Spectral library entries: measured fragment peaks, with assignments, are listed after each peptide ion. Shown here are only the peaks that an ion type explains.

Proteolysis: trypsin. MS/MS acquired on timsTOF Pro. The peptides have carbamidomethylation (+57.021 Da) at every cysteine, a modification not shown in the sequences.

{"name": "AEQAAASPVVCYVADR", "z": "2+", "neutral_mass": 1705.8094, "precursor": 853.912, "mzs": [271.139,311.138,329.143,342.176,361.180,372.186,383.152,400.181,443.225,453.208,454.190,460.254,471.219,524.248,525.228,542.253,611.276,623.310,629.285,783.342,882.410,981.479,1078.532,1165.565,1236.601,1307.640,1378.674,1488.716,1506.742], "intensities": [4,6,21,7,6,3,3,21,10,8,3,4,16,7,4,27,11,8,23,25,17,11,100,61,39,22,13,8,6], "assignment": ["int QAA","b3-H2O","b3","int QAAA","y3","a4","b4-NH3","b4","y4-NH3","b5-H2O","b5-NH3","y4","b5","b6-H2O","b6-NH3","b6","b7-H2O","y5","b7","y6","y7","y8","y9","y10","y11","y12","y13","y14-H2O","y14"]}
Confidence in the match: 0.99